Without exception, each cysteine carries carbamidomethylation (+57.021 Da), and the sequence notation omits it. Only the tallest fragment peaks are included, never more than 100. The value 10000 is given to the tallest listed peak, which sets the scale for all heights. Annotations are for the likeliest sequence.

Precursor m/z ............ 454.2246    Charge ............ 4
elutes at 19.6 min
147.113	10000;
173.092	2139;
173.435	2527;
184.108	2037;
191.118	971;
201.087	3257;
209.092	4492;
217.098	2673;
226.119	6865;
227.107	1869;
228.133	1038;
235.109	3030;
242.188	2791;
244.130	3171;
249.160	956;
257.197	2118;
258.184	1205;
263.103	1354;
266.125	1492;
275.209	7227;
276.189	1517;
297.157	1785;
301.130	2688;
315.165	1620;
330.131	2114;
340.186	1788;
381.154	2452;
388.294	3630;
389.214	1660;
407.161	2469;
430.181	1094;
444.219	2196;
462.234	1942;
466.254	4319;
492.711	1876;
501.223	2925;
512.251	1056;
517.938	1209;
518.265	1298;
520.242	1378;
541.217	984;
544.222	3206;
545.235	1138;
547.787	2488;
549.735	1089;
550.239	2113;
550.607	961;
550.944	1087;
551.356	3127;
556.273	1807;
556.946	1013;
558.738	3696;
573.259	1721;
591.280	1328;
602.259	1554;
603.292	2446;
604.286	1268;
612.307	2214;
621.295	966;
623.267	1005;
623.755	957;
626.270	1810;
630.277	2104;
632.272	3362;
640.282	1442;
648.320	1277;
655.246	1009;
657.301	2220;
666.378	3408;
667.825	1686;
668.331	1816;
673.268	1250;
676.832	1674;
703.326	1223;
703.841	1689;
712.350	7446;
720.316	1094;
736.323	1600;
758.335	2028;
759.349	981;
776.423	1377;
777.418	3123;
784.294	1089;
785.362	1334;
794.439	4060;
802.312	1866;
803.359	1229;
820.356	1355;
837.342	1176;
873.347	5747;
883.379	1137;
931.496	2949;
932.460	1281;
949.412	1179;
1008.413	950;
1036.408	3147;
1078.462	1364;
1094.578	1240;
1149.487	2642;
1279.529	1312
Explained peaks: [(147.113, "y1 +K"), (275.209, "y2 +K"), (388.294, "y3 +L"), (551.356, "y4 +Y"), (666.378, "y5 +D"), (794.439, "y6 +Q"), (931.496, "y7 +H"), (466.254, "y7²⁺"), (1094.578, "y8 +Y"), (547.787, "y8²⁺"), (612.307, "y9²⁺ +E"), (676.832, "y10²⁺ +E"), (712.350, "y11²⁺ +A"), (517.938, "y12³⁺ +K"), (556.273, "y13³⁺ +D"), (263.103, "b2 +FD"), (462.234, "b4 +KA"), (591.280, "b5 +E"), (720.316, "b6 +E"), (883.379, "b7 +Y"), (632.272, "b10²⁺ +HQD"), (257.197, "y2-H2O"), (258.184, "y2-NH3"), (776.423, "y6-H2O"), (777.418, "y6-NH3"), (389.214, "y6-NH3²⁺"), (603.292, "y9-H2O²⁺"), (667.825, "y10-H2O²⁺"), (703.841, "y11-NH3²⁺"), (444.219, "b4-H2O"), (573.259, "b5-H2O"), (623.267, "b10-H2O²⁺"), (623.755, "b10-NH3²⁺"), (235.109, "a2"), (173.092, "int. AE-CO"), (201.087, "int. AE"), (242.188, "int. LK"), (244.130, "int. DK"), (266.125, "int. HQ"), (301.130, "int. YH"), (315.165, "int. DKA"), (330.131, "int. AEE"), (381.154, "int. HQD"), (520.242, "int. QDYL"), (668.331, "y10-H2O²⁺ M+1")]
Sequences that fit:
* FDKAEEYHQDYLKK (prob. 99%)
Modified residues: none; Precursor mass error: +0.6 ppm; Matched intensity: 54%; Backbone bonds with an ion: 13 of 13; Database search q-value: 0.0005; Protein match: Multifunctional fusion protein (msrB, D5RDT2); Location: 314-327; Neutral mass: 1812.869 Da; Residues whose order the peaks leave open: none

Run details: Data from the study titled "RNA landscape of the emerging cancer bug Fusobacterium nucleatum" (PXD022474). This one is from Fusobacterium nucleatum subsp. nucleatum ATCC 23726. Conditions of this sample: strain: ATCC 23726. The enzyme used for digestion was trypsin. MS instrument: Orbitrap Fusion | fragmentation: HCD.